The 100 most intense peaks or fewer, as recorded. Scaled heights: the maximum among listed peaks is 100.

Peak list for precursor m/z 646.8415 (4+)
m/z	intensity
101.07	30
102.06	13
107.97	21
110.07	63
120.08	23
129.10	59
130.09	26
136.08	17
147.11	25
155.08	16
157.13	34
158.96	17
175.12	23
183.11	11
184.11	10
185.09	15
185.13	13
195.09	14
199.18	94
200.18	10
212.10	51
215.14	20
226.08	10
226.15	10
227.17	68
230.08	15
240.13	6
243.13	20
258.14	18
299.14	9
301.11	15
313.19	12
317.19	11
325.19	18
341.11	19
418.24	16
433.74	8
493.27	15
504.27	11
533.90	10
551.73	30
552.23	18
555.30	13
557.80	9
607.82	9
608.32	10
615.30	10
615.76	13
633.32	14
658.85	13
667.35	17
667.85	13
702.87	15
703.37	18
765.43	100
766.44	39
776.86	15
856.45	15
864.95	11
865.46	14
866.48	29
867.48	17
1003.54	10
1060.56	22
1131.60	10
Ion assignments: y1 +R = 175.12 | y3 +AA = 317.19 | y4 +T = 418.24 | y5 +H = 555.30 | y7 +PL = 765.43 | y8 +T = 866.48 | y8(2+) = 433.74 | y9 +H = 1003.54 | y10 +G = 1060.56 | y11 +A = 1131.60 | y13(2+) +TT = 667.35 | y14(2+) +A = 702.87 | y17(2+) +PNL = 864.95 | b2 +LL = 227.17 | b8 = 856.45 | y9-18(2+) = 493.27 | y12-18(2+) = 607.82 | y12-17(2+) = 608.32 | a2 = 199.18 | internal-LA-28 = 157.13 | internal-PN-28 = 184.11 | internal-SP = 185.09 | internal-LA = 185.13 | internal-GH = 195.09 | internal-PN = 212.10 | internal-LE-28 = 215.14 | internal-ND = 230.08 | internal-LE = 243.13 | internal-SPN = 299.14 | internal-NDA = 301.11 | internal-PNL = 325.19 | imm E = 102.06 | imm H = 110.07 | a2 13C = 200.18 | y13(2+) 13C = 667.85 | y14(2+) 13C = 703.37 | y7 13C = 766.44 | y17(2+) 13C = 865.46 | y8 13C = 867.48
Putative IDs:
1) LLLENDASPNLATTAGHTPLHTAAR (99%)
PTMs: none; Chemical formula: C111H182N34O37; Mass error: -1.4 ppm; Protein's organism: Rattus norvegicus; Neutral mass: 2583.337 Da; Order not fixed by the main ion series: L3-S8, P9-L11, P19-L20

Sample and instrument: Biological source: Rattus norvegicus. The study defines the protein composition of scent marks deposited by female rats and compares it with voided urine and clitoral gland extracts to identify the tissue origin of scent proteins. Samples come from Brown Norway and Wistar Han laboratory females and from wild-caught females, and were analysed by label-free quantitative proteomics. Sample details: method: nanoLC-MS/MS, data-dependent acquisition, label-free. Protein cleavage by trypsin.